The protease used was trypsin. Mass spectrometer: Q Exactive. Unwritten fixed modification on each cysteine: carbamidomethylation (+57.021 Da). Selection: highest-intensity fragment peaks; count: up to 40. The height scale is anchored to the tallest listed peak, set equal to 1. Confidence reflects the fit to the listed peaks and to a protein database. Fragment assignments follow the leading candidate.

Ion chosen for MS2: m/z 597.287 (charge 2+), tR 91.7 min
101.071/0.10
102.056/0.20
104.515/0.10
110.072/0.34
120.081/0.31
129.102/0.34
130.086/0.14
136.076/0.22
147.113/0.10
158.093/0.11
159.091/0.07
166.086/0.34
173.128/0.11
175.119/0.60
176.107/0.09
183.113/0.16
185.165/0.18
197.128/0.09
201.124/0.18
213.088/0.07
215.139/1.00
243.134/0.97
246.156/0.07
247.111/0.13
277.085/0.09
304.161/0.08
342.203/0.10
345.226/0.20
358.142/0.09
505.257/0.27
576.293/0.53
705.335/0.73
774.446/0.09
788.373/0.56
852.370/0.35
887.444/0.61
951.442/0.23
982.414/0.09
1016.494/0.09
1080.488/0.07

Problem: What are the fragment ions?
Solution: 102.06 = E immonium; 158.09 = y1-NH3; 175.12 = y1; 215.14 = a2; 243.13 = b2; 247.11 = internal-VM[Oxidation]; 277.09 = internal-M[Oxidation]E; 342.20 = b3; 345.23 = y3; 505.26 = y4; 576.29 = y5; 705.34 = y6; 788.37 = y7-CH4SO; 852.37 = y7; 887.44 = y8-CH4SO; 951.44 = y8; 1080.49 = y9

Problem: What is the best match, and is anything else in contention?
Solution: LEVM[Oxidation]EACGIR (prob. 0.99)

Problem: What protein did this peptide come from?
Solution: Succinate--CoA ligase [ADP-forming] subunit alpha (sucD, A0ABR4RC28), residues 268 to 277.

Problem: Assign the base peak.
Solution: The ion observed at m/z 215.139 is a2. It represents the first 2 residues (LE), charge 1+, minus CO.

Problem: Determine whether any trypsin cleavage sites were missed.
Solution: No missed cleavages.

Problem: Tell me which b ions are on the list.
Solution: b2 and b3.